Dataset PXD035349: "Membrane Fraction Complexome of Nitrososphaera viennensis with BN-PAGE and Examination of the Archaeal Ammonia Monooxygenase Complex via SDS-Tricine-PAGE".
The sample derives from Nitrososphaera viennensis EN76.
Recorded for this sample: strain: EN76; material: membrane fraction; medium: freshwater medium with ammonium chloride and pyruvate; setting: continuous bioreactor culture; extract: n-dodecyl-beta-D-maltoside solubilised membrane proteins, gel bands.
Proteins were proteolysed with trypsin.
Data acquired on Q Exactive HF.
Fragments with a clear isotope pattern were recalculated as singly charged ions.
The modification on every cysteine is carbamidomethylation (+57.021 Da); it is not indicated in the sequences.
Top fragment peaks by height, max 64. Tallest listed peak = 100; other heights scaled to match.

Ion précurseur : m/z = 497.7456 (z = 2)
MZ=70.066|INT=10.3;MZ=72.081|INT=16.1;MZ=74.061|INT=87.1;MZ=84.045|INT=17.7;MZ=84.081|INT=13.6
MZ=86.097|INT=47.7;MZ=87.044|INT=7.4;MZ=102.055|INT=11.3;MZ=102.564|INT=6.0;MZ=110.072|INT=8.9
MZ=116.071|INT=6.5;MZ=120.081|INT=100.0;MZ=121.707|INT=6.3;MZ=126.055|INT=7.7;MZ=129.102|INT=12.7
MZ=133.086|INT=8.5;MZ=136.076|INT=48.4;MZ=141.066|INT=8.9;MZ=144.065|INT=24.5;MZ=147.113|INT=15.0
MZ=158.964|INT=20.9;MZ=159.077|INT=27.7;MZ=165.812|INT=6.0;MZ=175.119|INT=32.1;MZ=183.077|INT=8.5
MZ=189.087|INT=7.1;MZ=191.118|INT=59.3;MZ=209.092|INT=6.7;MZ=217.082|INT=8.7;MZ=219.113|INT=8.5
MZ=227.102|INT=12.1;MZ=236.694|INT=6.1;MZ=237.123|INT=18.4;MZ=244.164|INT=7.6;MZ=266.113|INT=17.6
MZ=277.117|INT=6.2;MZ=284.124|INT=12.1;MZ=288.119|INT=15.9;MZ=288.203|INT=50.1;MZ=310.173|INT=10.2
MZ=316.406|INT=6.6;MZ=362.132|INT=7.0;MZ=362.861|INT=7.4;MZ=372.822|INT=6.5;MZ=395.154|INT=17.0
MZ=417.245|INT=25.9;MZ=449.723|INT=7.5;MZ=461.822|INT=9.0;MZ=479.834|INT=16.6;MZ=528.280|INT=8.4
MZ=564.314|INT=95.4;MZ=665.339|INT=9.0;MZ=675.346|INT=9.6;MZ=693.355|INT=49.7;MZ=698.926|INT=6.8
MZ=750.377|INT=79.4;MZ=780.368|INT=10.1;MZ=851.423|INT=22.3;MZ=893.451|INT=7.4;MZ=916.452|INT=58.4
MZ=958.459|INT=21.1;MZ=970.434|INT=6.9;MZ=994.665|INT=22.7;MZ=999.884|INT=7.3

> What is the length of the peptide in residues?
The peptide is 8 residues long.

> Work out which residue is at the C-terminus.
Residue: arginine (R).

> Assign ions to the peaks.
175.119 = y1; 288.203 = y2; 417.245 = y3; 564.314 = y4; 693.355 = y5; 750.377 = y6; 851.423 = y7; 144.065 = b1; 675.346 = y5-H2O; 227.102 = b2-H2O; 284.124 = b3-H2O; 116.071 = a1; 141.066 = internal TG-H2O; 159.077 = internal TG; 277.117 = internal EF; 288.119 = internal TGE; 74.061 = immonium T; 84.045 = immonium E-H2O; 86.097 = immonium L/I; 102.055 = immonium E; 120.081 = immonium F

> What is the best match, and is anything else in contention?
[Acetyl]-TTGEFEIR
Certainty: 0.99

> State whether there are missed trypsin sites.
Zero.

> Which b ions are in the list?
b1.